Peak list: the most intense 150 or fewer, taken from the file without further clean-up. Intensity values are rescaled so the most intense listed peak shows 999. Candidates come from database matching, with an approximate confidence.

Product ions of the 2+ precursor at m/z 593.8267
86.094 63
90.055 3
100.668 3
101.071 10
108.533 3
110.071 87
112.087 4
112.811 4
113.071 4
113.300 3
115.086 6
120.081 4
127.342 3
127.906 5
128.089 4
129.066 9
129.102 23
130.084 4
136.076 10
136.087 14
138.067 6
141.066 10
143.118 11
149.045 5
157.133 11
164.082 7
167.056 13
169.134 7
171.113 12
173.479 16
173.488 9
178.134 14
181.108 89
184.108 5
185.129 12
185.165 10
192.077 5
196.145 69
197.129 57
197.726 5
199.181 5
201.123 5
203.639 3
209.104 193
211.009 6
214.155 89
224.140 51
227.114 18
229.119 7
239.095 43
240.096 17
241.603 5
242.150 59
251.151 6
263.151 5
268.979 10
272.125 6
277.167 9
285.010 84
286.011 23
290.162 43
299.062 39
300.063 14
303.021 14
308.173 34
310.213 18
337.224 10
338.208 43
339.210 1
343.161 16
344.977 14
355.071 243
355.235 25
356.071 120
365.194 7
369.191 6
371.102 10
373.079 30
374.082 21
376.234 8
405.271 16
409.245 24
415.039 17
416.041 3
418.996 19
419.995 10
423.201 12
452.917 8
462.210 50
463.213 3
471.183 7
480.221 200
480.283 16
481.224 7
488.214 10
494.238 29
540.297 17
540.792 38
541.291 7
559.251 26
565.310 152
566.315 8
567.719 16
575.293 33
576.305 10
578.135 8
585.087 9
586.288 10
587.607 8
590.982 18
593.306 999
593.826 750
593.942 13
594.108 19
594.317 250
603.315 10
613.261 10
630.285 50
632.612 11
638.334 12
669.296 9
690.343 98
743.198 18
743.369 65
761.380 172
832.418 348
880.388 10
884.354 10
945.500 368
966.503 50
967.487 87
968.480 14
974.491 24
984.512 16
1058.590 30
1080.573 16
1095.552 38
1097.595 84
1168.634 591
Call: QLIAASREDLA (prob. 99%)
Chemical formula: C50H87N15O18; Error: +2.9 ppm; Share of listed intensity explained: 36%; Organism: Homo sapiens
Peaks accounted for: 593.826 is precursor(2+), 945.500 is y9, 832.418 is y8, 761.380 is y7, 690.343 is y6, 214.155 is a2, 967.487 is b9-NH3, 1097.595 is b10, 743.369 is y7-H2O, 242.150 is b2, 224.140 is b2-H2O, 966.503 is b9-H2O, 338.208 is b3-NH3, 540.792 is b10-NH3(2+), 1058.590 is y10, 355.235 is b3, 409.245 is b4-NH3, 540.297 is b10-H2O(2+), 1080.573 is b10-NH3, 984.512 is b9, 480.283 is b5-NH3, 185.129 is y2-H2O, 337.224 is b3-H2O, 488.214 is int(SRED), 603.315 is y5, 586.288 is y5-NH3, 101.071 is a1, 541.291 is b10-NH3(2+) 13C, 112.087 is immonium R-NH3, 90.055 is y1, 339.210 is b3-NH3 13C

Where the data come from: The sample was sourced from Homo sapiens. The sample: run type: fraction series; strain: SK-N-MC expressing HLA-A*02:01; material: cells; health: Ewing sarcoma; treatment: untreated; extract: HLA class I peptides (bb7.2 immunoprecipitation); fraction: 6. The experiment did not involve protease digestion of the sample. The data come from Orbitrap Fusion.